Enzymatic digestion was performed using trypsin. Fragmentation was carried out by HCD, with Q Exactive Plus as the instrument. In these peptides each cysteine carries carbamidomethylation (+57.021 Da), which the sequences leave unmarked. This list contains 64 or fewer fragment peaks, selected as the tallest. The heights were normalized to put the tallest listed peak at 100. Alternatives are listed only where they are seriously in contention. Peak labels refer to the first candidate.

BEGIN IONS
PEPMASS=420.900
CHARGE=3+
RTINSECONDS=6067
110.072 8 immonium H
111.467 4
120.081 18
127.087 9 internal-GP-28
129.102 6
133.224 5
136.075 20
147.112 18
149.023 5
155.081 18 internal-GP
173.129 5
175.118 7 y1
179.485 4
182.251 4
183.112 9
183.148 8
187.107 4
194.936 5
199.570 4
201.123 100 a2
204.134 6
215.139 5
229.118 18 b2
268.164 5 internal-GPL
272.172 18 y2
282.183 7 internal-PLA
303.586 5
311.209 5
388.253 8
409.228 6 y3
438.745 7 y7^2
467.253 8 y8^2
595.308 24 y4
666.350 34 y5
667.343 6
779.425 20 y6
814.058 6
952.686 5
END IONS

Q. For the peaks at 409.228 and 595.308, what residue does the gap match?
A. Taking the difference yields 186.080, in agreement with tryptophan (W), residue mass 186.079.

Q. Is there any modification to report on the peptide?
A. No modifications to list.

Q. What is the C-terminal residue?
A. R, arginine.

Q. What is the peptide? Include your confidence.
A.
1) DLVGPLAWHPR (firm, 99%)

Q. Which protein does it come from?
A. NAD-dependent protein deacetylase sirtuin-3, mitochondrial (SIRT3, Q9NTG7), residues 346 to 356.

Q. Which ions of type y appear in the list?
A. y1, y2, y3, y4, y5, y6, y7 and y8.